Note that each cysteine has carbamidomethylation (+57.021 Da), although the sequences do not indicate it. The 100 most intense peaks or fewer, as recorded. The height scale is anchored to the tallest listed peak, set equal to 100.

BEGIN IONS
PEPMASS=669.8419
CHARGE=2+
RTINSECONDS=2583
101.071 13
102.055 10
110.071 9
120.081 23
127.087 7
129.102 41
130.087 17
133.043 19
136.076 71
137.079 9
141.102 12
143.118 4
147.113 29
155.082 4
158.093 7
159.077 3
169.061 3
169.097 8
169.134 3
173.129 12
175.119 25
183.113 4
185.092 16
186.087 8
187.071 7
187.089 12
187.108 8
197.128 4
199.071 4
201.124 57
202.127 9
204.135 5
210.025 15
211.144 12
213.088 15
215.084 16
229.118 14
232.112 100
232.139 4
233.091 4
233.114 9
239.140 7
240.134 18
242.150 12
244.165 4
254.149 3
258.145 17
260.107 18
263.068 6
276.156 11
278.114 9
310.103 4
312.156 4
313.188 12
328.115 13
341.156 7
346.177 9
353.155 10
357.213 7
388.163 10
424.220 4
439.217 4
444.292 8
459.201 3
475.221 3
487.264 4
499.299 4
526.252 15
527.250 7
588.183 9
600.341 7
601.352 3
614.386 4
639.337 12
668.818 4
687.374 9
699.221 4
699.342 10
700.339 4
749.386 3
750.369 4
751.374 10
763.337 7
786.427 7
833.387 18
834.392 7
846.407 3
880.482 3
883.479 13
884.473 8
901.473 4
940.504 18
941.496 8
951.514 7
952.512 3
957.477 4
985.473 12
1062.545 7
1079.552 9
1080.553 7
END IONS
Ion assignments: 147.113 (y1+ +K); 276.156 (y2+ +E); 439.217 (y3+ +Y); 526.252 (y4+ +S); 639.337 (y5+ +L); 880.482 (y7+ +LQ); 951.514 (y8+ +A); 1079.552 (y9+ +Q); 260.107 (b2+ +CV); 388.163 (b3+ +Q); 459.201 (b4+ +A); 129.102 (y1-H2O+); 130.087 (y1-NH3+); 258.145 (y2-H2O+); 749.386 (y6-H2O+); 750.369 (y6-NH3+); 1062.545 (y9-NH3+); 133.043 (a1+); 232.112 (a2+); 313.188 (internal QAL); 101.071 (imm. Q); 102.055 (imm. E); 136.076 (imm. Y); 137.079 (imm. Y isotope); 233.114 (a2+ isotope); 952.512 (y8+ isotope); 1080.553 (y9+ isotope)
Possible identities:
  CVQALQLSYEK [99%]
PTMs: only the fixed ones | Formula: C58H95N15O19S | Matched intensity: 42% | Neutral mass: 1337.669 Da | Residues whose order the peaks leave open: C1-V2, L5-Q6

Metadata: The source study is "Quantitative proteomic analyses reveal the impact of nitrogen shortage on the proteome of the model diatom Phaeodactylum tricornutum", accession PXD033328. The sample comes from Phaeodactylum tricornutum. The study provides a reference proteome of the model diatom Phaeodactylum tricornutum under nitrogen shortage. Cells were grown for 7 days in triplicate flasks in nitrogen-rich (10N10P) or nitrate-free (00N10P) artificial seawater medium, and proteomes were compared by label-free quantitative proteomics. Sample details: strain: Pt1 CCMP2561; material: cells; time: 7 days. Proteolysis was carried out with trypsin. Run on Q Exactive HF, fragmented with HCD.